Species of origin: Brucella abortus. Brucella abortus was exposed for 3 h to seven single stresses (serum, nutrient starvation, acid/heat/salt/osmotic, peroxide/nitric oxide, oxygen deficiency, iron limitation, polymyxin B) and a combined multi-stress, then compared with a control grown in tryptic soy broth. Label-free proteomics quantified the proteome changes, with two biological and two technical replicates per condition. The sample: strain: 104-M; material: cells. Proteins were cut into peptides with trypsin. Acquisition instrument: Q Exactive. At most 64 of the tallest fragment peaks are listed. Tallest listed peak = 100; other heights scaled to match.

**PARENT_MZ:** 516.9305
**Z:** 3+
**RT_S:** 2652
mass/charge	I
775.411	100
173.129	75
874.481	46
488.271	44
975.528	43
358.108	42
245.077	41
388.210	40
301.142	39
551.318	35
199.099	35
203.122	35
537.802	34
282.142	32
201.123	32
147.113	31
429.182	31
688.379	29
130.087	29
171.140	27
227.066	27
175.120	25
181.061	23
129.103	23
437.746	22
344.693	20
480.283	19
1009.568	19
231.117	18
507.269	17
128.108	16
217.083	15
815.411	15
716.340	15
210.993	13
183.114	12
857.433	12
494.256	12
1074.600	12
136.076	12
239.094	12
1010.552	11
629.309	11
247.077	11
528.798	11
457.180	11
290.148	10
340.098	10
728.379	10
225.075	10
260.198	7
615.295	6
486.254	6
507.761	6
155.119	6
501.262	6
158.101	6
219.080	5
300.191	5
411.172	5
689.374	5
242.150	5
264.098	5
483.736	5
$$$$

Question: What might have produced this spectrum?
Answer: {"EDMVVTVSHAGYIK": 0.99}

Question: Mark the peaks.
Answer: y1 +K = 147.113; y2 +I = 260.198; y4 +GY = 480.283; y5 +A = 551.318; y6 +H = 688.379; y6^2 = 344.693; y7 +S = 775.411; y7^2 = 388.210; y8 +V = 874.481; y8^2 = 437.746; y9 +T = 975.528; y9^2 = 488.271; y10 +V = 1074.600; y10^2 = 537.802; b2 +ED = 245.077; y1-18 = 129.103; y1-17 = 130.087; y10-18^2 = 528.798; b2-18 = 227.066; b3-18 = 358.108; b4-18 = 457.180; a2 = 217.083; int. VT-28 = 173.129; int. VT-18 = 183.114; int. VT = 201.123; int. MV-28 = 203.122; int. DM-28 = 219.080; int. MV = 231.117; int. DM = 247.077; int. VVT = 300.191; immonium Y = 136.076

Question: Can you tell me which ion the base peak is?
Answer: It is y7 at m/z 775.411: the last 7 residues (SHAGYIK), charge 1+.

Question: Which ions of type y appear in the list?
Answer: y1, y2, y4, y5, y6, y7, y8, y9 and y10.